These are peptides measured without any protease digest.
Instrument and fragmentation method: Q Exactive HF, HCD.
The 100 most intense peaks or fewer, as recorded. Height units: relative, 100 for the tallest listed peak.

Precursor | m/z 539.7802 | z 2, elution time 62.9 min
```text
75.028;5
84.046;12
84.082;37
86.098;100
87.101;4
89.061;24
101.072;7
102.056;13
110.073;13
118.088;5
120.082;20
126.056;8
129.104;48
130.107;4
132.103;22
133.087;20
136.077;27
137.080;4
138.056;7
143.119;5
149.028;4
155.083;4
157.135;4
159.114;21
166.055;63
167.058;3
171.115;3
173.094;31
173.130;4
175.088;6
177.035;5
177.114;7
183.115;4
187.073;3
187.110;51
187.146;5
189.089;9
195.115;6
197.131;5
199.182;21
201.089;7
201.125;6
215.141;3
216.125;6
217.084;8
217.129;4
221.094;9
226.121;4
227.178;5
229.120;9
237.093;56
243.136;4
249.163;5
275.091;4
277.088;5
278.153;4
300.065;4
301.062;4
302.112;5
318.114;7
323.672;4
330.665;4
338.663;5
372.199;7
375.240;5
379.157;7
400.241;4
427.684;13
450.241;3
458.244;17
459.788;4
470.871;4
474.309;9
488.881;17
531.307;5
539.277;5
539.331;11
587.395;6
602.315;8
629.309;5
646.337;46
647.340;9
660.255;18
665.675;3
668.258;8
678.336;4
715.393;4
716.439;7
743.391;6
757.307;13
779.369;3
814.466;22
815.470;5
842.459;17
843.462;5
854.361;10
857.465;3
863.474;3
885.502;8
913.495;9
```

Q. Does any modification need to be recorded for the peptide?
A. Yes, oxidation on M9.

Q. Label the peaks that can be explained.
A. 166.06 [y1 +M[Oxidation]]; 237.09 [y2 +A]; 531.31 [b4]; 646.34 [b5 +D]; 323.67 [b5^2]; 743.39 [b6 +P]; 372.20 [b6^2]; 842.46 [b7 +V]; 913.50 [b8 +A]; 102.06 [y1-CH4SO]; 173.09 [y2-CH4SO]; 400.24 [b3-NH3]; 629.31 [b5-NH3]; 715.39 [a6]; 814.47 [a7]; 885.50 [a8]; 86.10 [immonium L/I]; 120.08 [immonium F]; 87.10 [immonium L/I isotope]; 167.06 [y1 isotope]; 647.34 [b5 isotope]; 815.47 [a7 isotope]; 843.46 [b7 isotope]

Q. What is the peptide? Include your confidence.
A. RLFNDPVAM[Oxidation] (almost certain)